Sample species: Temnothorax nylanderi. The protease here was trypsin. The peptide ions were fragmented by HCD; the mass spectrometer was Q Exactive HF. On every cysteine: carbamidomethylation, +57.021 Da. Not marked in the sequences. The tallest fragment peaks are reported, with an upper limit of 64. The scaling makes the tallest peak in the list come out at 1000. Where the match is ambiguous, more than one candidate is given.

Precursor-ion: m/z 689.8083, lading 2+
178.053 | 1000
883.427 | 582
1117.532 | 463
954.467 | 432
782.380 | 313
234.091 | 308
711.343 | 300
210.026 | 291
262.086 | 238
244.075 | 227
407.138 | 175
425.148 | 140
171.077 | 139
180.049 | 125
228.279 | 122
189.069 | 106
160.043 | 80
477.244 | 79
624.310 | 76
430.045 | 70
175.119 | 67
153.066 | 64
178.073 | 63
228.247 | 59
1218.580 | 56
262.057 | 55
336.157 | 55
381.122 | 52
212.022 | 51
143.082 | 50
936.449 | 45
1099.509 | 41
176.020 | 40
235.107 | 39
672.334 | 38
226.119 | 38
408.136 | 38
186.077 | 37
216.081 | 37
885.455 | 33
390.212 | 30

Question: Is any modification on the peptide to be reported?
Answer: No, none.

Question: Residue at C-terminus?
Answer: Arginine, R.

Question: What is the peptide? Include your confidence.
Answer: CTYATASFSSQR - high

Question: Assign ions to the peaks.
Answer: 175.119 y1 | 390.212 y3 | 477.244 y4 | 624.310 y5 | 711.343 y6 | 782.380 y7 | 883.427 y8 | 954.467 y9 | 1117.532 y10 | 1218.580 y11 | 262.086 b2 | 425.148 b3 | 936.449 y9-H2O | 1099.509 y10-H2O | 244.075 b2-H2O | 407.138 b3-H2O | 234.091 a2 | 235.107 internal YA | 336.157 internal TYA

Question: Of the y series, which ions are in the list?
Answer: y1, y3, y4, y5, y6, y7, y8, y9, y10 and y11.